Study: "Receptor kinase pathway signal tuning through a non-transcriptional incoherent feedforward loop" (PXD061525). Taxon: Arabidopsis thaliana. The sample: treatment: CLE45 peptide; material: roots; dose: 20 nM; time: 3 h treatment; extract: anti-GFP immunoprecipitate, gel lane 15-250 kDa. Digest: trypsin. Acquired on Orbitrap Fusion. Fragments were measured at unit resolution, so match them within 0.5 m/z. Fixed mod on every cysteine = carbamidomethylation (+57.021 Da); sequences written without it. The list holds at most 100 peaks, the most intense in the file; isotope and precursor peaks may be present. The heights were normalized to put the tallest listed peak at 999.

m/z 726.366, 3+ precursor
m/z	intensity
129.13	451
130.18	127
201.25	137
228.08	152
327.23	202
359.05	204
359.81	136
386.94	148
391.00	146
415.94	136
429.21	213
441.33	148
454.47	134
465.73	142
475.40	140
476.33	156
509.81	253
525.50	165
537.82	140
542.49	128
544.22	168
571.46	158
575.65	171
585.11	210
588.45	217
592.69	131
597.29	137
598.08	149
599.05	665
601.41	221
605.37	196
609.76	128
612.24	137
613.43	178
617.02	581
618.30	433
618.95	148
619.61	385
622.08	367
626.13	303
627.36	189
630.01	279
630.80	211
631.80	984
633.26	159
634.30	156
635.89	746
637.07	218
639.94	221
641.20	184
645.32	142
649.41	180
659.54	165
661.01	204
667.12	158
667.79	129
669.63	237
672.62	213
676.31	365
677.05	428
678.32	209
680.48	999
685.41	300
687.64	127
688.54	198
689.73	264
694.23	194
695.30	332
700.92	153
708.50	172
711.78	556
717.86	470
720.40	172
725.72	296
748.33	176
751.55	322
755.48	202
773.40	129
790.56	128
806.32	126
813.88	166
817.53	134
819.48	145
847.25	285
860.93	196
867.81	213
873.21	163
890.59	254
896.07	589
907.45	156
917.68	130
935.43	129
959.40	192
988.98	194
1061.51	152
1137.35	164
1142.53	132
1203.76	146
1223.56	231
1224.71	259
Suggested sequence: AEADPKVETVTETKTEAETK (confident, 99%)
Molecular formula: C91H153N23O38
Monoisotopic mass: 2176.0747 Da
Intensity explained: 13%
Bond coverage: 9 of 19
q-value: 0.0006
Order taken from the database: A1-E2, A3-D4, P5-K6, V7-E8, V10-T11, T15-K20
Peak annotations: b12^2+ 635.89, y16^2+ 896.07, y1-H2O 129.13, y12^2+ 669.63, y6 678.32, y18^2+ 988.98, b11^2+ 571.46, y8 907.45, y11^2+ 618.95, b6 612.24, y7 806.32